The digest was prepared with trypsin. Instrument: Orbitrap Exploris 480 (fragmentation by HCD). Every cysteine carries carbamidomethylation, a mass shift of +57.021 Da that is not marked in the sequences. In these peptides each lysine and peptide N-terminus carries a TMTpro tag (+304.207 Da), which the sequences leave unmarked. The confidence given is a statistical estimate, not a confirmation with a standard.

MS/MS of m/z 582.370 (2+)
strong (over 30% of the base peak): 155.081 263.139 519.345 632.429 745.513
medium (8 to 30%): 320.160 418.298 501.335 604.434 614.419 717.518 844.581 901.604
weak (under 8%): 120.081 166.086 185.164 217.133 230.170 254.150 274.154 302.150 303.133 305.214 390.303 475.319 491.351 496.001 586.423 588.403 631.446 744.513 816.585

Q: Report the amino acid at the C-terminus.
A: F, phenylalanine.

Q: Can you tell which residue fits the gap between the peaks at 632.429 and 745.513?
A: It works out to 113.084, which fits leucine or isoleucine (L/I) (residue mass 113.084).

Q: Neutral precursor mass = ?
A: In daltons, 1162.725, from (m/z − 1.00728) × 2.

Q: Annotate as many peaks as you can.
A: 120.081 is immonium F, 155.081 is internal GP, 166.086 is y1, 254.150 is internal VGP, 263.139 is y2, 302.150 is y3-18, 305.214 is intact tag, 320.160 is y3, 390.303 is a1, 418.298 is b1, 491.351 is a2, 501.335 is b2-18, 519.345 is b2, 604.434 is a3, 614.419 is b3-18, 632.429 is b3, 717.518 is a4, 745.513 is b4, 816.585 is a5, 844.581 is b5, 901.604 is b6

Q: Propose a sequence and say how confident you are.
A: LTIIVGPF - 0.99

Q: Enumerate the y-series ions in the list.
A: y1, y2 and y3.